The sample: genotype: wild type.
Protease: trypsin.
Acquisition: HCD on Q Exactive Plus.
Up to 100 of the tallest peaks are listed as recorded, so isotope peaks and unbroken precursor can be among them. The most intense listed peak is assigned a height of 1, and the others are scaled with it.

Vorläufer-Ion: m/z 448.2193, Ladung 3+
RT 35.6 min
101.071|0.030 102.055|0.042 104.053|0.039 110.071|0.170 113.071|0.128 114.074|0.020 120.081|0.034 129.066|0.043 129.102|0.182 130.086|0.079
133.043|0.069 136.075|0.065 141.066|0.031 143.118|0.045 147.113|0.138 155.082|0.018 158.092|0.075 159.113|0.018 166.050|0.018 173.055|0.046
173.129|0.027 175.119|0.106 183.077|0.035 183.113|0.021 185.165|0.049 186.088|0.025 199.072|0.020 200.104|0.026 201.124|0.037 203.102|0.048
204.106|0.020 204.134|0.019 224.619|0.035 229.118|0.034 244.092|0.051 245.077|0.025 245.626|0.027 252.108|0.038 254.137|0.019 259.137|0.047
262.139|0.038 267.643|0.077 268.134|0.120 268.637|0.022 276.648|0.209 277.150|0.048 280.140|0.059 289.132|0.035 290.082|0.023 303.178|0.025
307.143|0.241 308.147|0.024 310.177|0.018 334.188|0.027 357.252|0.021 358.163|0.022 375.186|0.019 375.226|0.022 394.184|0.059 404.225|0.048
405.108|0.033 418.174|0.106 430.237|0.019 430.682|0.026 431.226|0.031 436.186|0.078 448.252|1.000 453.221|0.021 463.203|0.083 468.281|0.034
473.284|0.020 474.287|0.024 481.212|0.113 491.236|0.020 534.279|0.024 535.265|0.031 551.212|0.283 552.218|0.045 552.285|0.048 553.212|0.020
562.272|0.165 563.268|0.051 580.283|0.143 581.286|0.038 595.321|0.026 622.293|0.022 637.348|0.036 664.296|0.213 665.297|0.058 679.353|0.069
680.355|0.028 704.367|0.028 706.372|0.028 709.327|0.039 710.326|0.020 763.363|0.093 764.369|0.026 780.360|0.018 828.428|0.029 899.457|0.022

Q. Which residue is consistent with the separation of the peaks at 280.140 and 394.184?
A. Observed 114.044, residue mass 114.043, matched to asparagine (N).

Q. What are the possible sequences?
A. AAHNSVVIDEC(cam)K - 0.99

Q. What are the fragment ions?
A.
147.113,y1
307.143,y2
436.186,y3
551.212,y4
664.296,y5
763.363,y6
280.140,b3
394.184,b4
481.212,b5
580.283,b6
679.353,b7
129.102,y1-H2O
130.086,y1-NH3
289.132,y2-H2O
418.174,y3-H2O
463.203,b5-H2O
562.272,b6-H2O
453.221,a5
552.285,a6
201.124,int ID-CO
229.118,int ID
245.077,int DE
252.108,int HN
290.082,int EC(cam)
358.163,int IDE
405.108,int DEC(cam)
102.055,imm(E)
110.071,imm(H)
133.043,imm(C(cam))
308.147,y2 isotope
552.218,y4 isotope
581.286,b6 isotope
665.297,y5 isotope
680.355,b7 isotope
764.369,y6 isotope

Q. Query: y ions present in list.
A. y1, y2, y3, y4, y5 and y6.

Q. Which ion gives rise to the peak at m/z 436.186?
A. That's y3 at m/z 436.186, in other words the last 3 residues (ECK), charge 1+.

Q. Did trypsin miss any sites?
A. No missed cleavages.

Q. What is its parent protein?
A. Excitatory amino acid transporter 2 (Slc1a2, P43006), residues 538 to 549 (shared; other genes: 1).